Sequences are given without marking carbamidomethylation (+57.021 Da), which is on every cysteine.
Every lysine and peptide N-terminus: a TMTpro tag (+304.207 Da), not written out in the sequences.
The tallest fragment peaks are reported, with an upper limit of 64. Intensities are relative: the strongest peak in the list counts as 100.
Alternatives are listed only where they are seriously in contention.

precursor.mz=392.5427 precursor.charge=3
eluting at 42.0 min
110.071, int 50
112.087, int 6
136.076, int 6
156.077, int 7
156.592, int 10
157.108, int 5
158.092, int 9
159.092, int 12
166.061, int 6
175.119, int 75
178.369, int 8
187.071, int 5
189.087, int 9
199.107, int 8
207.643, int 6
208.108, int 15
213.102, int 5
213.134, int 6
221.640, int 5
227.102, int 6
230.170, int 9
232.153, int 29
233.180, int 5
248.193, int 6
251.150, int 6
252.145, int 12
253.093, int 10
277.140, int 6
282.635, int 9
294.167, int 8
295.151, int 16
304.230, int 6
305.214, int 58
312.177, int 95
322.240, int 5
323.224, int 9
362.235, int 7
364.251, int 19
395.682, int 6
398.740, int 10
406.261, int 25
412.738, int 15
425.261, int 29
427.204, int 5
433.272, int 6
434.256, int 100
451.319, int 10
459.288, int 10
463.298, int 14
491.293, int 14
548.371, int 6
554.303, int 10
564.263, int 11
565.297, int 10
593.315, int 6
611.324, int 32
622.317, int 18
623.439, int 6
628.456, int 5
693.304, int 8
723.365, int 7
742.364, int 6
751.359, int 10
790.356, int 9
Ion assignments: 175.119 = y1; 312.177 = y2; 156.592 = y2 2+; 425.261 = y3; 213.134 = y3 2+; 554.303 = y4; 611.324 = y5; 742.364 = y6; 434.256 = b1; 565.297 = b2; 622.317 = b3; 751.359 = b4; 157.108 = y1-H2O; 158.092 = y1-NH3; 294.167 = y2-H2O; 295.151 = y2-NH3; 593.315 = y5-H2O; 406.261 = a1; 723.365 = a4; 187.071 = int. GE; 251.150 = int. IH; 110.071 = H immonium; 112.087 = R-NH3 immonium; 305.214 = whole tag
Rank 1: EMGEIHR, firm
Calculated mass: 1174.6089 Da; Explained intensity: 63%; Measured neutral mass: 1174.606 Da

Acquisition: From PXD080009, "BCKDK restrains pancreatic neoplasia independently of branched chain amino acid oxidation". The sample was obtained from Mus musculus. Mouse pancreas tissue from a KRAS G12D PanIN model was analysed to study the role of BCKDK and BCKDH complex loss in pancreatic neoplasia. Phosphopeptides were enriched and quantified with TMT 16-plex labelling. Cleavage enzyme: trypsin. Precursors were fragmented using HCD; instrument: Orbitrap Fusion Lumos.